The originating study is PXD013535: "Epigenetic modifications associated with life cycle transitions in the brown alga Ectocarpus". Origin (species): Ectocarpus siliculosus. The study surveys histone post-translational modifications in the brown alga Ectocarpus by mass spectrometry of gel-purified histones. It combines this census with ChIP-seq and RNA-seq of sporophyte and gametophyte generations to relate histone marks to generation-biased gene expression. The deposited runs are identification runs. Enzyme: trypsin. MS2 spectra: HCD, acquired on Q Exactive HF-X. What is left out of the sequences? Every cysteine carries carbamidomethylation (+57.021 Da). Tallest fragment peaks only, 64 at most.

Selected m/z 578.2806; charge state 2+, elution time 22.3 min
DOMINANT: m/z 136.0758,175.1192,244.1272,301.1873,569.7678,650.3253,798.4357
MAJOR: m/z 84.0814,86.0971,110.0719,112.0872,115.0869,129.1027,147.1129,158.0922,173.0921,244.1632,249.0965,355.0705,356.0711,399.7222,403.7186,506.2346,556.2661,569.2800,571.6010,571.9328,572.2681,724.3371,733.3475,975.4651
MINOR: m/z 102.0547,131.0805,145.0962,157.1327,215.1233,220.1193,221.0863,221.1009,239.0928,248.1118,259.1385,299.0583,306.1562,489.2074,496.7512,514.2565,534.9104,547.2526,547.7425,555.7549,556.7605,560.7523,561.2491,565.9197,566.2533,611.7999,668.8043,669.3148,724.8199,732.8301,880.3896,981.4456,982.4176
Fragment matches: {"y(1)": 175.1192, "y(6)": 650.3253, "immonium Y": 136.0758, "precursor-NH3^2+": 569.7678, "y(7)^2+": 403.7186, "b(4)": 506.2346, "precursor-H2O^2+": 569.2800, "immonium R-NH3": 112.0872, "y(1)-NH3": 158.0922, "y(9)-NH3": 975.4651, "b(9)": 981.4456, "b(4)-NH3": 489.2074, "b(8)": 880.3896, "y(2)-NH3": 259.1385, "y(9)^2+": 496.7512, "immonium E": 102.0547}
Top candidate: YGERPGGYTR
ID confidence: almost certain, 99%
Modified residues: none | Elemental formula: C50H74N16O16 | Monoisotopic mass: 1154.5469 Da | Error: -0.2 ppm | Intensity explained: 37% | Bonds covered: 5 of 9 | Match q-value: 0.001 | Species: Ectocarpus siliculosus | Observed mass: 1154.547 Da